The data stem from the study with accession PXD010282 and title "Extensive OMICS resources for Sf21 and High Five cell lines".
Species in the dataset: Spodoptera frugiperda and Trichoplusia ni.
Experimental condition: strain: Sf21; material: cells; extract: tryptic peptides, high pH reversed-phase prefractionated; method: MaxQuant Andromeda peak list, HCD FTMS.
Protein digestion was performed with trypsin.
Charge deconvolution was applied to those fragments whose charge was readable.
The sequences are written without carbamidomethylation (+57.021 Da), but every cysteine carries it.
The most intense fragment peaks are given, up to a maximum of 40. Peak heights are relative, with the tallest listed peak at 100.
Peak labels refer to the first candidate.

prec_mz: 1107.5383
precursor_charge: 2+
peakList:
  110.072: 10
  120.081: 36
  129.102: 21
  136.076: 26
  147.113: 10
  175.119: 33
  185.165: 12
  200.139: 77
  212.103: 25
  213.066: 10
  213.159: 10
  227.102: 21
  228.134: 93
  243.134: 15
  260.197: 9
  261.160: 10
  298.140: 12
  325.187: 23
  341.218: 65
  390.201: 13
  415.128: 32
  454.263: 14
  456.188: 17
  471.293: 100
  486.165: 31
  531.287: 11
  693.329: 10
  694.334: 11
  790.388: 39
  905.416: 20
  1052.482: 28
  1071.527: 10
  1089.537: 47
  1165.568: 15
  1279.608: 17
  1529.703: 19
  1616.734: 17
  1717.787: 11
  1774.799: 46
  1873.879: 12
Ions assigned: y1 +R 175.119; y4 +NLE 531.287; y6 +CV 790.388; y7 +D 905.416; y8 +F 1052.482; y9 +L 1165.568; y10 +N 1279.608; y12 +SY 1529.703; y13 +S 1616.734; y14 +T 1717.787; y15 +G 1774.799; y16 +V 1873.879; b2 +NI 228.134; b3 +L 341.218; a2 200.139; internal-LV-CO 185.165; internal-LV 213.159; internal-LE 243.134; internal-LF 261.160; immonium F 120.081; immonium Y 136.076
ID: NILVGTSSYNLFDCVNLER, probability 0.90
Modifications: only the fixed ones
Chemical formula: C96H152N26O32S
Mass error: -7.5 ppm
Matched intensity: 59%
Backbone bonds with an ion: 13 of 18
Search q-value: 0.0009
Protein match: Huntingtin (LOC118270753, A0A9R0DVC5)
Protein's organism: Spodoptera frugiperda
Order not fixed by the main ion series: N1-I2, S8-Y9, C14-V15, N16-E18